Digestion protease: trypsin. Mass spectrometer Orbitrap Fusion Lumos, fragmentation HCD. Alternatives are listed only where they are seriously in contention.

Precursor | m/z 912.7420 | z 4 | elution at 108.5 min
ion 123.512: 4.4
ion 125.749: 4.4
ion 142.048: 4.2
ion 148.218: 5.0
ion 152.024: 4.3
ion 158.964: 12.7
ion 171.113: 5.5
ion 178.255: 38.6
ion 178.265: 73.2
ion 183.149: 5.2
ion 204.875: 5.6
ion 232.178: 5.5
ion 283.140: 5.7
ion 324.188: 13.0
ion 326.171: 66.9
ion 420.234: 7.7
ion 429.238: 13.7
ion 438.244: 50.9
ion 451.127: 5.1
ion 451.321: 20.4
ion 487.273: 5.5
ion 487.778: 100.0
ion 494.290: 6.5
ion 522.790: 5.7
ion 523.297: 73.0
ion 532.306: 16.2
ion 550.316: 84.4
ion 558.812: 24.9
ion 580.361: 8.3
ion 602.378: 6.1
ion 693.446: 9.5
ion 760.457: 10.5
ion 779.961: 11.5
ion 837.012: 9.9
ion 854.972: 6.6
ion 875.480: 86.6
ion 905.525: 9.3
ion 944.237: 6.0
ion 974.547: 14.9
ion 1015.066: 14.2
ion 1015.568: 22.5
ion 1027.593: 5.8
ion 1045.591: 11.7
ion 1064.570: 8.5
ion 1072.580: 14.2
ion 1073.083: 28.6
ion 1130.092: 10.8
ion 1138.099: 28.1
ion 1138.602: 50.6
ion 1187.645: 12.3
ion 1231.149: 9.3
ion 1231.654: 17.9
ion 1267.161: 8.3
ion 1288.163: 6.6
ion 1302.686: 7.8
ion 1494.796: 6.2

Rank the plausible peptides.
[TMTpro]-GSTPLDVAAASVMDNNELALALREPDLEK[TMTpro] (0.99)

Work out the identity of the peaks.
b6: 875.48
b3: 550.32
PLD internal: 326.17
y17^2+i: 1138.60
y16^2+i: 1073.08
y17^2: 1138.10
y15^2+i: 1015.57
y1: 451.32
y19^2+i: 1231.65
b3-H2O: 532.31
b7: 974.55
y15^2: 1015.07
y16^2: 1072.58
b8: 1045.59
y11^2: 779.96
b5: 760.46
y3: 693.45
y19^2: 1231.15
y5: 905.53
y2: 580.36

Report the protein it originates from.
Ryanodine receptor 2 (Ryr2, E9Q401), residues 2235 to 2263.

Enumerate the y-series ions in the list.
y1, y2, y3, y5, y11, y15, y16, y17 and y19.